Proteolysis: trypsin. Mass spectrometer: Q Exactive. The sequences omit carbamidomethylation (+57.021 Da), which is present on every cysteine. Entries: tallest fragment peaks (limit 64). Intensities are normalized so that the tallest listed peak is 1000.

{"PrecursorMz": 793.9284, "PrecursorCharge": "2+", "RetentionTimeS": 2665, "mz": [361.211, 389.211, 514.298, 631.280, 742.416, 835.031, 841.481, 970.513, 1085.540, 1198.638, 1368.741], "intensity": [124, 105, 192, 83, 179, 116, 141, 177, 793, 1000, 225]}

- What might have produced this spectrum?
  {"AFGIIDEVIDERPL": 0.99}

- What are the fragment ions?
  - 389.211: b(4)
- 514.298: y(4)
- 742.416: y(6)
- 841.481: y(7)
- 970.513: y(8)
- 1085.540: y(9)
- 1198.638: y(10)
- 1368.741: y(12)

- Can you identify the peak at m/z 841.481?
  At m/z 841.481 the ion is y(7), which denotes the last 7 residues (VIDERPL), charge 1+.